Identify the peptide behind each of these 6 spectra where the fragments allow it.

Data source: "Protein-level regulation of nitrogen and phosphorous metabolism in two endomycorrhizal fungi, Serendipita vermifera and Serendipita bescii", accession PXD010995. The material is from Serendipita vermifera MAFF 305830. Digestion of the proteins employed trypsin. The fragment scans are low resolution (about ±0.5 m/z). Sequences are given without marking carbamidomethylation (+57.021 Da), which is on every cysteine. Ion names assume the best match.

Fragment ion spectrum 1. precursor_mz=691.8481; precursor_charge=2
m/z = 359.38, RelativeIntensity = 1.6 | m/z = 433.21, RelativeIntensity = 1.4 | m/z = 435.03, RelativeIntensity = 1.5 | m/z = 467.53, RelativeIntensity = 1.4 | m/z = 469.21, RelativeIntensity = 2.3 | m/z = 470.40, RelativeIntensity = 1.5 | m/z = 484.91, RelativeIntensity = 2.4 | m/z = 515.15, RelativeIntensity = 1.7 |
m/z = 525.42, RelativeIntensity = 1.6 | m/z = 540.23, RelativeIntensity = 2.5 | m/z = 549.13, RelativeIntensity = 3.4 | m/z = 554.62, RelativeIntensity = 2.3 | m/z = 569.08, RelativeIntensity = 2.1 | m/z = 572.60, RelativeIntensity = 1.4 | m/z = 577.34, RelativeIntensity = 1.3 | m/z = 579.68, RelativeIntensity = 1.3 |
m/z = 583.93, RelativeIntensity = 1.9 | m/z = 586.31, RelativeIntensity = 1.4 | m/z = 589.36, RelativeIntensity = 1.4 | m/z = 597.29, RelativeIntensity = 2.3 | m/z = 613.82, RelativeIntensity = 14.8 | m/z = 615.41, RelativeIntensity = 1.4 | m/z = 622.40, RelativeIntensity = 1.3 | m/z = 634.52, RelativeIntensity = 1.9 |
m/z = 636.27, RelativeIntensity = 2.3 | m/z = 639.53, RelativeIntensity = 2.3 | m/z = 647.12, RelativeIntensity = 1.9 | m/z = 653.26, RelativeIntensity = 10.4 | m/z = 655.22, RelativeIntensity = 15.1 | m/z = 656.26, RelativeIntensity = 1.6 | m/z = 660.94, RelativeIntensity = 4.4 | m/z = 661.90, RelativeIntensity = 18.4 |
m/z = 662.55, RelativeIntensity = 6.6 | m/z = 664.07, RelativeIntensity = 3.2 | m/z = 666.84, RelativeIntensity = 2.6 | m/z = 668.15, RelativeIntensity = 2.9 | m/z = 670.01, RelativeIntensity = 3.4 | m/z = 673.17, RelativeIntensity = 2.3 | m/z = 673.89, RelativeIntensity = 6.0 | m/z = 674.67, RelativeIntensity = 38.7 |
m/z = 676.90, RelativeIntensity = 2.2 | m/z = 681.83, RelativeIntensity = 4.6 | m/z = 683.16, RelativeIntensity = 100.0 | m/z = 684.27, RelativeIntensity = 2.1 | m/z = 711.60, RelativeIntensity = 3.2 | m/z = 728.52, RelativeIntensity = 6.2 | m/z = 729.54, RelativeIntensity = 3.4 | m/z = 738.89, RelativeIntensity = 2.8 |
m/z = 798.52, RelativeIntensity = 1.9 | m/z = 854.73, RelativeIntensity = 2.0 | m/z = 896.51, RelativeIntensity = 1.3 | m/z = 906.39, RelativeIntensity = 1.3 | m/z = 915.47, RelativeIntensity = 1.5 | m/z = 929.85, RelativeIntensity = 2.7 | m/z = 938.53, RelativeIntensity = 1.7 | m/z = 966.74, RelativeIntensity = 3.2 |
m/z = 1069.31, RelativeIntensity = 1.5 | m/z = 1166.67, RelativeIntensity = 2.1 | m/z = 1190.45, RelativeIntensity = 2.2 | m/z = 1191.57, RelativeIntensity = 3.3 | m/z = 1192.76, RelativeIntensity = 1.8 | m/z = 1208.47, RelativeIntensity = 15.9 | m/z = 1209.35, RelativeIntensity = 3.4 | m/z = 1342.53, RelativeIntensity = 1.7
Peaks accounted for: none
Leading candidate: no reliable match

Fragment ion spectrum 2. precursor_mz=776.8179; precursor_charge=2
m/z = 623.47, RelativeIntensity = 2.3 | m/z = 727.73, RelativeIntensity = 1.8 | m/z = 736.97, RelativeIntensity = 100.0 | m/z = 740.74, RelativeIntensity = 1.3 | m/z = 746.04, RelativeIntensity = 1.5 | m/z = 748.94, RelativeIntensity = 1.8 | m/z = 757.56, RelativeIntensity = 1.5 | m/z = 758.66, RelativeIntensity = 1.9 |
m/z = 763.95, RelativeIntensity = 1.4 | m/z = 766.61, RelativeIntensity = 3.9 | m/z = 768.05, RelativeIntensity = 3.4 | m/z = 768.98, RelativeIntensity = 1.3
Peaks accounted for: none
Leading candidate: not identified

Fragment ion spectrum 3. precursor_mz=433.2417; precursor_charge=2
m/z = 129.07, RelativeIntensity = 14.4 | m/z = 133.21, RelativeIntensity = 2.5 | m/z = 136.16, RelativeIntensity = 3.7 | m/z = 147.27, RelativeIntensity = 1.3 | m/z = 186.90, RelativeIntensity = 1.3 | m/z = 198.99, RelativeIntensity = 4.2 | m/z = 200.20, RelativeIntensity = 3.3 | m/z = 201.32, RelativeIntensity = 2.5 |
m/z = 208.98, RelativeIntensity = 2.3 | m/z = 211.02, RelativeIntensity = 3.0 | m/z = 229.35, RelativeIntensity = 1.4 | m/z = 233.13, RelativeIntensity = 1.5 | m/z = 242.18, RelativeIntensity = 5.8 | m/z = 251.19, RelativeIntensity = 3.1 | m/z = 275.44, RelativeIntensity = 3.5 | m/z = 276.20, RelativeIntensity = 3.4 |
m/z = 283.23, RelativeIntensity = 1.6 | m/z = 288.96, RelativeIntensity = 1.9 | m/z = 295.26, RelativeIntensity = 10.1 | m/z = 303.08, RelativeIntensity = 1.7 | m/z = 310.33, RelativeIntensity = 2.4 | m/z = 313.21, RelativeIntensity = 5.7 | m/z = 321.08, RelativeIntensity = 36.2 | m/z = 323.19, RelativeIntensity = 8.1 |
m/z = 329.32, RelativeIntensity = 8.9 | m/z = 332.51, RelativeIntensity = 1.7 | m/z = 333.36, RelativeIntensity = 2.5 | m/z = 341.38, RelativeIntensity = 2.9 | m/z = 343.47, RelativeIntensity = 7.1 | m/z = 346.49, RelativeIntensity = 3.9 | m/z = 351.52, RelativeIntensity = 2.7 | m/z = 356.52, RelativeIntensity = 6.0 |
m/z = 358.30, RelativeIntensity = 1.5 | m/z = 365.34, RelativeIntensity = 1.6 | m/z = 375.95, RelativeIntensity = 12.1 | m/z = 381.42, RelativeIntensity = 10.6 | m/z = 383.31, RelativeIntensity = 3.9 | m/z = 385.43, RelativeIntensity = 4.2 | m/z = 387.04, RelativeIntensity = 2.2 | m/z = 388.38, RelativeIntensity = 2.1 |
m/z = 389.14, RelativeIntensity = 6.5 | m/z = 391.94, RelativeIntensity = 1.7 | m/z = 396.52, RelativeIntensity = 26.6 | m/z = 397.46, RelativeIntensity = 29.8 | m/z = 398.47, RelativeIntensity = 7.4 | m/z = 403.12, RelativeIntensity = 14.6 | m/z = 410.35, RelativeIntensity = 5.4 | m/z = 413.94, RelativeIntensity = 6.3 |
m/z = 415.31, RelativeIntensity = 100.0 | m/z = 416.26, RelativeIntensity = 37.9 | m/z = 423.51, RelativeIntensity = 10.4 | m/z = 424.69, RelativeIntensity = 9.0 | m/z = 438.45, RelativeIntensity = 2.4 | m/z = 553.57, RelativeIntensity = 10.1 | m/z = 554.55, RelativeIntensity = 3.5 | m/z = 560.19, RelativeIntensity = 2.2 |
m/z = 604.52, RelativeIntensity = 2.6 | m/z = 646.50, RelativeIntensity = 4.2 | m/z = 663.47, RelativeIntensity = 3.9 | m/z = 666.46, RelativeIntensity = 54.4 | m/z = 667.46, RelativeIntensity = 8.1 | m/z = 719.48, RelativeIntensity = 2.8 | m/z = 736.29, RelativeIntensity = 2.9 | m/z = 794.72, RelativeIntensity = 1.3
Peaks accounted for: 275.44 is y2 +QK; 438.45 is y3 +Y; 553.57 is y4 +D; 666.46 is y5 +L; 313.21 is b3 +AKL; 719.48 is b6 +DYQ; 129.07 is y1-H2O; 295.26 is b3-H2O; 410.35 is b4-H2O; 136.16 is imm Y; 554.55 is y4+i; 667.46 is y5+i
Leading candidate: AKLDYQK
Confidence in the match: 0.85
Bond coverage: 5 of 6
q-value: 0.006

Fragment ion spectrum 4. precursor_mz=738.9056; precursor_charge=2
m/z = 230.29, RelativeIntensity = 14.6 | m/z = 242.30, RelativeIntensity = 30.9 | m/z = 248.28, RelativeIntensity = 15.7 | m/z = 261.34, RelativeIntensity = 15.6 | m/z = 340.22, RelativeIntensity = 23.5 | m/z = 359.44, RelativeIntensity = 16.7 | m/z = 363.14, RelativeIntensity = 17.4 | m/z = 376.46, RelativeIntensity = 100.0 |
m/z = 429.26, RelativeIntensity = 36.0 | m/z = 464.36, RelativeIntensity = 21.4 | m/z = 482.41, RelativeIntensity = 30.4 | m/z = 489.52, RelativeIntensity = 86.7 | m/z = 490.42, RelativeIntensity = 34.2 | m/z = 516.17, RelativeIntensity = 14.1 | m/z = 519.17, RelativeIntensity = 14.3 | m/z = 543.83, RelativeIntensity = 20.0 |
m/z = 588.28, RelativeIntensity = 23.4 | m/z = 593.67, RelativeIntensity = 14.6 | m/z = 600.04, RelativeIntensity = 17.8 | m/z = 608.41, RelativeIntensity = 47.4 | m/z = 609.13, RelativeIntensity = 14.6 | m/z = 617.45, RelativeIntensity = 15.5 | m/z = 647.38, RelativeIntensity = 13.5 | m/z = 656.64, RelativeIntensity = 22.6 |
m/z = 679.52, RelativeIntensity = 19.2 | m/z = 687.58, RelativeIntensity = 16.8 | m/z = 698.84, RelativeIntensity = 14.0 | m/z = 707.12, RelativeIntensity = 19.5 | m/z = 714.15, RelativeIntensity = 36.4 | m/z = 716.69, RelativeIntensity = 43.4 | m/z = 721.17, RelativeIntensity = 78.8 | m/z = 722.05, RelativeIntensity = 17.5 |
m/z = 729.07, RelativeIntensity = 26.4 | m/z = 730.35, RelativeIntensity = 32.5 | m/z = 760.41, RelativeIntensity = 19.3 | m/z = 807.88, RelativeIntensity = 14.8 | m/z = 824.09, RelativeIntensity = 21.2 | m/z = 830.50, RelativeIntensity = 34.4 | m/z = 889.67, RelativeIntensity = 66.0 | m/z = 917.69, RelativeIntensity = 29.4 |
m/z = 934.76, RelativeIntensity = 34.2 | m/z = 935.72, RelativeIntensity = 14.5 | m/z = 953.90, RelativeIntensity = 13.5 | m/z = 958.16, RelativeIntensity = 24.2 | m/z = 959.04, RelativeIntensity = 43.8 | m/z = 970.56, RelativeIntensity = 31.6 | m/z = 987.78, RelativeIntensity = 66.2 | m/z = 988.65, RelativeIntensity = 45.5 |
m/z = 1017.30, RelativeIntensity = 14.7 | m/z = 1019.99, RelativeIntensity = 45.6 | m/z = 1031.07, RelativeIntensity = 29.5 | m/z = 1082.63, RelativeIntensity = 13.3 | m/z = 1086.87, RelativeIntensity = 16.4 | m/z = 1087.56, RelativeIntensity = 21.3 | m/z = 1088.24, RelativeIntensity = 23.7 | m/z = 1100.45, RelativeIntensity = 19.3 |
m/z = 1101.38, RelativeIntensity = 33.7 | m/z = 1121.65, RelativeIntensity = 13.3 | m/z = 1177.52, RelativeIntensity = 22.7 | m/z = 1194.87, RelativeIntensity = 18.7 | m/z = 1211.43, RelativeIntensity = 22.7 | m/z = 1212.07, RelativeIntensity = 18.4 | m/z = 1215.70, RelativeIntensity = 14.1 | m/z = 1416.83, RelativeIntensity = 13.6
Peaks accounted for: 248.28 is y2 +TK; 376.46 is y3 +Q; 489.52 is y4 +L; 716.69 is y6 +QV; 830.50 is y7 +N; 1086.87 is y9 +QQ; 1215.70 is y10 +E; 608.41 is y10²⁺; 261.34 is b2 +FL; 760.41 is b6; 987.78 is b8 +QV; 230.29 is y2-H2O; 1082.63 is b9-H2O; 490.42 is y4+i; 988.65 is b8+i
Leading candidate: FLEQQNQVLQTK via the M+1 peak
Confidence in the match: 0.90
Bond coverage: 7 of 11

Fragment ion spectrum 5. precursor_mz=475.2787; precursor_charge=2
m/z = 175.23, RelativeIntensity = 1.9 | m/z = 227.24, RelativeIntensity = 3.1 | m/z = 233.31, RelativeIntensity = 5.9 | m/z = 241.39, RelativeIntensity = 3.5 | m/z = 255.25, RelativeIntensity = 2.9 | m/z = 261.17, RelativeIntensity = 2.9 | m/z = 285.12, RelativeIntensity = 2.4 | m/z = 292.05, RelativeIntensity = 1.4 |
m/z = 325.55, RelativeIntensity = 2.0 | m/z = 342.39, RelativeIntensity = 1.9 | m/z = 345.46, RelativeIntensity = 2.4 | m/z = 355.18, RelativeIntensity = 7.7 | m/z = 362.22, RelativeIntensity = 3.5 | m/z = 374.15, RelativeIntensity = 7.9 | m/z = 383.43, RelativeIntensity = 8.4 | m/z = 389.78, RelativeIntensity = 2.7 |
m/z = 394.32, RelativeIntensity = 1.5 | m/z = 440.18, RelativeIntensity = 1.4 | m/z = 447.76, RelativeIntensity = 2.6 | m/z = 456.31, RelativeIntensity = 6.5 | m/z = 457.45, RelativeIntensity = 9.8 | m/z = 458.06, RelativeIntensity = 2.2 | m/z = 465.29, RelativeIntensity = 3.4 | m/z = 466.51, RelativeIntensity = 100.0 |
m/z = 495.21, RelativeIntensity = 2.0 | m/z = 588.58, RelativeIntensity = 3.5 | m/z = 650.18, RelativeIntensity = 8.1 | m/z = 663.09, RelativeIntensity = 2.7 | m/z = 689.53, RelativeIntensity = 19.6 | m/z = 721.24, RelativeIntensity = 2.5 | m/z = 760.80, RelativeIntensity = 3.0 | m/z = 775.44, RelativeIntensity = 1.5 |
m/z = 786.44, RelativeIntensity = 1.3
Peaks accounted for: 175.23 is y1 +R; 374.15 is y3 +AQ; 689.53 is y6 +TLT; 345.46 is y6²⁺; 261.17 is b2 +LF; 362.22 is b3 +T; 775.44 is b7; 285.12 is y2-H2O; 233.31 is a2; 457.45 is b4-H2O or y4-H2O; 466.51 is prec-H2O²⁺
Leading candidate: LFTLTAQR
Confidence in the match: 0.50

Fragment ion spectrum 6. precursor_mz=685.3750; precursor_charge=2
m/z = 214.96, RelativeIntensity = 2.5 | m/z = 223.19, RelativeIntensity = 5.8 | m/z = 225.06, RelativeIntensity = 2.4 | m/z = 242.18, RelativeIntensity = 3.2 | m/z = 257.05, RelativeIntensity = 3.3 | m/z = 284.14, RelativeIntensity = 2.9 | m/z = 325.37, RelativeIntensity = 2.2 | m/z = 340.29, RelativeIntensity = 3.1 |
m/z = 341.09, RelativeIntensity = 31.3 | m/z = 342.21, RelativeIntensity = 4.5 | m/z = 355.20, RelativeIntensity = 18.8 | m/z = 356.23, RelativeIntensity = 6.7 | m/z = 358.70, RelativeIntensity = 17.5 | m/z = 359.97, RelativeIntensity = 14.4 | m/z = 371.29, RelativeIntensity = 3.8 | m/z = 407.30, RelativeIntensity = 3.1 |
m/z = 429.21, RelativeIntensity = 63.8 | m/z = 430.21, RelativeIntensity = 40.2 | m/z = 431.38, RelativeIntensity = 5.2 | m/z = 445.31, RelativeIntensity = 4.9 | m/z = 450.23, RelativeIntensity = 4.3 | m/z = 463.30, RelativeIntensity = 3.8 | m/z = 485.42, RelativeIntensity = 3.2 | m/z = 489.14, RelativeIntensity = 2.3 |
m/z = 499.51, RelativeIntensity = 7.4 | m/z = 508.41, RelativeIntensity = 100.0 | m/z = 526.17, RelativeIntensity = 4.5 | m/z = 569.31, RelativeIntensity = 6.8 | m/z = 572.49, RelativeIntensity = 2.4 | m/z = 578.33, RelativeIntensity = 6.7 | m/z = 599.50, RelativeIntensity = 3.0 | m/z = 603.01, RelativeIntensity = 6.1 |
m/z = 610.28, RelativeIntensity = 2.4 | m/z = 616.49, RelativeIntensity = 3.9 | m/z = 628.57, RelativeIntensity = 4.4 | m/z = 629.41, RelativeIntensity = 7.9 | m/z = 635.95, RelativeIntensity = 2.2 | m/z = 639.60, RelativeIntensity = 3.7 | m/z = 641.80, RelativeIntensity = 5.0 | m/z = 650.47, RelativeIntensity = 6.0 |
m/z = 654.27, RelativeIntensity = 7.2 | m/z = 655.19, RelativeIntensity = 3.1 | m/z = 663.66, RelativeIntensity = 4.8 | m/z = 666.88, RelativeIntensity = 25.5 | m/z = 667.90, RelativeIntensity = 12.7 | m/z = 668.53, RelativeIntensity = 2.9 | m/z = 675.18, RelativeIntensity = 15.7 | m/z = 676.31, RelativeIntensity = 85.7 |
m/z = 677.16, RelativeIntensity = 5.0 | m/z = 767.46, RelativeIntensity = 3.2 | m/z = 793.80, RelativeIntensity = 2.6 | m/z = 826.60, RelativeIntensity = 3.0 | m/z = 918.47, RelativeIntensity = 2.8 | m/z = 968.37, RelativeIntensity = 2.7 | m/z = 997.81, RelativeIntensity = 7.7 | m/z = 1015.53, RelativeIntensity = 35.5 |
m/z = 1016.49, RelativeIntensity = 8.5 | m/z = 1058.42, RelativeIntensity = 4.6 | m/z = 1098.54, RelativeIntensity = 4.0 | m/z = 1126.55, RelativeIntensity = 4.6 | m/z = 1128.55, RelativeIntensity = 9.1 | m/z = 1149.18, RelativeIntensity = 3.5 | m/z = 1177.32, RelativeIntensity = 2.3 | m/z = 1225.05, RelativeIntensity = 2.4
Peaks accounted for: none
Leading candidate: no confident match